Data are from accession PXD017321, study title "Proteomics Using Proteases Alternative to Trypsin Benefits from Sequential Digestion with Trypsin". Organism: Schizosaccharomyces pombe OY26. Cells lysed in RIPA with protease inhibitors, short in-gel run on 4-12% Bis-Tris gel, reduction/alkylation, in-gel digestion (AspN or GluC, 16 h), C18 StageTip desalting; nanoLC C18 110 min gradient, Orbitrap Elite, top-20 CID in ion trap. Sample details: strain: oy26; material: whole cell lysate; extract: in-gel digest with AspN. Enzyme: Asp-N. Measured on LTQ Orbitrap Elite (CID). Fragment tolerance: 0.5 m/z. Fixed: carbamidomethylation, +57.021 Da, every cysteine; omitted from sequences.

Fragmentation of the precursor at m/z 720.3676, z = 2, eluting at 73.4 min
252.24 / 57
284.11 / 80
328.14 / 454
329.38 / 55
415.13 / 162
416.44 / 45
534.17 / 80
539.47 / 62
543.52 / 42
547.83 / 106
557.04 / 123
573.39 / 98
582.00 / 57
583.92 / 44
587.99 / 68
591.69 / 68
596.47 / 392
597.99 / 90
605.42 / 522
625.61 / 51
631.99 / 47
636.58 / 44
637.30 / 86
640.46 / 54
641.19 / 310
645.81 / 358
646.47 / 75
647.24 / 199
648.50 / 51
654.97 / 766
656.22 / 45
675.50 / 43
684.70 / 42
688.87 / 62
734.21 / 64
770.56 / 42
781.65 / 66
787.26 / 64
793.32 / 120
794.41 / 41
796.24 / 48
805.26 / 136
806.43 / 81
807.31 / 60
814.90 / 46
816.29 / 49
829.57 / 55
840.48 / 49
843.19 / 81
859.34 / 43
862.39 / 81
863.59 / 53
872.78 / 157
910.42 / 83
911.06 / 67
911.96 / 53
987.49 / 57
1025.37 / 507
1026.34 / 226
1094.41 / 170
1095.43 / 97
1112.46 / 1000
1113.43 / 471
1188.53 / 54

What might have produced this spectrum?
NHPGQISAGYSPVL 99%

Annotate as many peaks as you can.
| m/z | ion |
|---|---|
| 328.14 | y3 +PVL |
| 415.13 | y4 +S |
| 793.32 | y8 |
| 1188.53 | y12 |
| 534.17 | b5 |
| 647.24 | b6 +I |
| 734.21 | b7 +S |
| 805.26 | b8 +A |
| 862.39 | b9 +G |
| 1025.37 | b10 +Y |
| 1112.46 | b11 +S |
| 605.42 | b12²⁺ +P |
| 654.97 | b13²⁺ +V |
| 787.26 | b8-H2O |
| 1094.41 | b11-H2O |
| 794.41 | y8 M+1 |
| 806.43 | b8 M+1 |
| 863.59 | b9 M+1 |
| 1026.34 | b10 M+1 |
| 1113.43 | b11 M+1 |

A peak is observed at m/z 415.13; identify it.
m/z 415.13 = y4; the last 4 residues (SPVL), charge 1+.

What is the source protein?
Elongation factor 1-alpha-A (tef101, P0CT53), residues 346 to 359; it is shared, with other genes numbering 1.

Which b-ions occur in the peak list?
b5, b6, b7, b8, b9, b10, b11, b12 and b13.

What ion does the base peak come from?
m/z 1112.46 is b11: the first 11 residues (NHPGQISAGYS), charge 1+.